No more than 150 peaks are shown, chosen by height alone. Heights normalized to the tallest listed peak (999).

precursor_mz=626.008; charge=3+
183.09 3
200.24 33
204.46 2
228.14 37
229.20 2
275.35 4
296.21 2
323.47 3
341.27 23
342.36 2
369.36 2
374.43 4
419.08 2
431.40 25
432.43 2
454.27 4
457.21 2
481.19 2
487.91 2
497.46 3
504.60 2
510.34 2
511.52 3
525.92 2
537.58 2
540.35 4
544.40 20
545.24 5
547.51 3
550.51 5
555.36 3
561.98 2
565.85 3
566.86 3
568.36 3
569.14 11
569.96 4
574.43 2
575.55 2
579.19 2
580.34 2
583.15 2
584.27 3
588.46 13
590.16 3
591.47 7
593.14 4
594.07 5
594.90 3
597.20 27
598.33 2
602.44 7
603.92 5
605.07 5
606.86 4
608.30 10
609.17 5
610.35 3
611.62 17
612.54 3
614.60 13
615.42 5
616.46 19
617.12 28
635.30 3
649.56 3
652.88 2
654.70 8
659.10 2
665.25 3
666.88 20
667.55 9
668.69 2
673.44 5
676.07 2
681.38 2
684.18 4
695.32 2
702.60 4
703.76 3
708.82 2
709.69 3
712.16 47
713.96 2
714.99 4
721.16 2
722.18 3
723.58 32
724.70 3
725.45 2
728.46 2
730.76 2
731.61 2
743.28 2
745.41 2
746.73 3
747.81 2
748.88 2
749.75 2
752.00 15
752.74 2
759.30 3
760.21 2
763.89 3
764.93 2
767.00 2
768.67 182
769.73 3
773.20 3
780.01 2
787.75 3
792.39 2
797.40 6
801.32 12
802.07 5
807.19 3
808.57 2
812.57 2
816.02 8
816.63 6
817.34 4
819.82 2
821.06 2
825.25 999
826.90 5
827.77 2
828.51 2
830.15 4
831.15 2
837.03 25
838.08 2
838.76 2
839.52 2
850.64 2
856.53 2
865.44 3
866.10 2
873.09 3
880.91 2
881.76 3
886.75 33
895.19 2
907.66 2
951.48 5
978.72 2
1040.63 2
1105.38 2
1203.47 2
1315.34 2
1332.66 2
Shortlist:
1. NIILDDLKDYELGVAGK [0.99]
Elemental formula: C84H138N20O28 | Calculated mass: 1874.9989 Da | Share of listed intensity explained: 72% | Cleavages seen: 7 of 16 | Measured neutral mass: 1875.002 Da
Fragment ions: 431.40 y5, 544.40 y6 +L, 597.20 y11(2+), 712.16 y13(2+) +DD, 768.67 y14(2+) +L, 825.25 y15(2+) +I, 228.14 b2 +NI, 341.27 b3 +I, 723.58 b12(2+), 837.03 b15(2+) +GVA, 200.24 a2, 432.43 y5 iso1, 545.24 y6 iso1

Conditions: Organisms in this study: Bathymodiolus thermophilus and Bathymodiolus azoricus. Experimental condition: material: gill tissue. Digestion of the proteins employed trypsin. Expect fragment mass errors of up to 0.5 m/z.